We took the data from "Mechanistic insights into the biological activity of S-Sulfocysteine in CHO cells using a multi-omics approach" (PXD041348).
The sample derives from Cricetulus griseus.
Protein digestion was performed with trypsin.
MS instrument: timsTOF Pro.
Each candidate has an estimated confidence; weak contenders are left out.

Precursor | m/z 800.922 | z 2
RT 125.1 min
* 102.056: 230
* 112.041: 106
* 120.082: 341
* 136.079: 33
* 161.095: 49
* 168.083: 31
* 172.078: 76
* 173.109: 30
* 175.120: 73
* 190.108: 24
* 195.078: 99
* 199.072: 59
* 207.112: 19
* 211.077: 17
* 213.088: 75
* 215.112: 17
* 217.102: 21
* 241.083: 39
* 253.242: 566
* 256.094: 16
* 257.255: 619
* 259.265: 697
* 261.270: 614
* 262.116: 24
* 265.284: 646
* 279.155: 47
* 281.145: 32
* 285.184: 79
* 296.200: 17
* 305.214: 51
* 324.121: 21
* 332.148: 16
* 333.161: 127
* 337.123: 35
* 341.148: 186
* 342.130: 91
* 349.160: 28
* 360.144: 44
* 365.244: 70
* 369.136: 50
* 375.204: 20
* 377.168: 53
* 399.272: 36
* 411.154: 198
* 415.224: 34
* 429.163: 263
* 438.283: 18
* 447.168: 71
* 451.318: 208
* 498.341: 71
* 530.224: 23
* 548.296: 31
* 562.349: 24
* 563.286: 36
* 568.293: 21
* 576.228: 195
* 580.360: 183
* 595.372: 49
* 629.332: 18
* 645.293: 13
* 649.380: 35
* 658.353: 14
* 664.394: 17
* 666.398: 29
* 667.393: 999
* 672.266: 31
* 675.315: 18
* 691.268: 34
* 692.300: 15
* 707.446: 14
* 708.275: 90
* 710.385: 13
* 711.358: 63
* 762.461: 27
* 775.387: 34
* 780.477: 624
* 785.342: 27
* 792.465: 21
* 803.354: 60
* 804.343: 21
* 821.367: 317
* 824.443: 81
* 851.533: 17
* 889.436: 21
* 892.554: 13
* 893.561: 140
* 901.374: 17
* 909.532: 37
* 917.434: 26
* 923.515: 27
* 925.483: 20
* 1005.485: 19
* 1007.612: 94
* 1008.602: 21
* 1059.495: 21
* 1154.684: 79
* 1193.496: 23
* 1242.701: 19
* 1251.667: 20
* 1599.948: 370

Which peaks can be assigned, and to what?
m/z 451.318: y1 +K[+304.2071]
m/z 580.360: y2 +E
m/z 667.393: y3 +S
m/z 780.477: y4 +I
m/z 893.561: y5 +L
m/z 1007.612: y6 +N
m/z 1154.684: y7 +F
m/z 360.144: b3 +[+42.0106]-SET
m/z 447.168: b4 +S
m/z 708.275: b6 +FN
m/z 821.367: b7 +L
m/z 562.349: y2-H2O
m/z 649.380: y3-H2O
m/z 762.461: y4-H2O
m/z 438.283: y5-H2O(2+)
m/z 241.083: b2-H2O
m/z 342.130: b3-H2O
m/z 429.163: b4-H2O
m/z 576.228: b5-H2O
m/z 803.354: b7-H2O
m/z 804.343: b7-NH3
m/z 917.434: b8-NH3
m/z 102.056: a1
m/z 332.148: a3
m/z 262.116: FN internal
m/z 375.204: FNL internal
m/z 120.082: Imm-F
m/z 305.214: intact tag

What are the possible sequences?
[+42.0106]-SETSFNLISEK[+304.2071]
Confidence: 0.99

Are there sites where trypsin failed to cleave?
The peptide contains none.